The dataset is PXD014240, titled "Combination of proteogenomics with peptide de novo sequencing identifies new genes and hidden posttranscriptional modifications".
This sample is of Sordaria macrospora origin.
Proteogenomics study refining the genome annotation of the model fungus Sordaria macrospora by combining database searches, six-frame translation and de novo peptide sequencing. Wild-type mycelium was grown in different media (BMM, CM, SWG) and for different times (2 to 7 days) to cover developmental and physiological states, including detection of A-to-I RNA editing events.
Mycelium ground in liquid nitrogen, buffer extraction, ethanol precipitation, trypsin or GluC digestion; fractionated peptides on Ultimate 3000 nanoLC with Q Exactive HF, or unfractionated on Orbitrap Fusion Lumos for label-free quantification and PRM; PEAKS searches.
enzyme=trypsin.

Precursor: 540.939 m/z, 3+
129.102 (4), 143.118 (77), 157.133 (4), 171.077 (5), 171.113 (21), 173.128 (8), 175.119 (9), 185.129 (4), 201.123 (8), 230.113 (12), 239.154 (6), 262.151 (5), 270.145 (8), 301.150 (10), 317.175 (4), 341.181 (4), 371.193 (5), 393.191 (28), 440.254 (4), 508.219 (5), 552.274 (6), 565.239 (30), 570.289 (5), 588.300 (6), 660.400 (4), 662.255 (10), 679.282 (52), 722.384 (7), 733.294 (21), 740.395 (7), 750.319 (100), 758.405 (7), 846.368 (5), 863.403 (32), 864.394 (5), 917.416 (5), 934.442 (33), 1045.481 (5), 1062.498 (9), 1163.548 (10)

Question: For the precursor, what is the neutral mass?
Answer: Subtract 1.00728 from the m/z and multiply the result by 3: 1619.795 Da.

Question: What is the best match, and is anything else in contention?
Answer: GISTVTQAIANGDMSR
Estimated probability: 99%
Other candidates: none

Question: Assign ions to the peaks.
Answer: 750.32 y(7); 143.12 a(2); 679.28 y(6); 934.44 y(9); 863.40 y(8); 565.24 y(5); 393.19 y(3); 171.11 b(2); 733.29 y(7)-NH3; 230.11 internal TQ; 1163.55 y(11); 662.26 y(6)-NH3; 301.15 internal TQA; 1062.50 y(10); 175.12 y(1); 201.12 internal IS; 173.13 internal IS-CO; 758.41 b(8); 740.40 b(8)-H2O; 262.15 y(2); 508.22 y(4); 1045.48 y(10)-NH3; 917.42 y(9)-NH3; 157.13 internal AI-CO; 440.25 b(5)-H2O; 341.18 b(4)-H2O; 185.13 internal AI

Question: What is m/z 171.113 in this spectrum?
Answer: m/z 171.113 is due to b(2), that is, the first 2 residues (GI), charge 1+.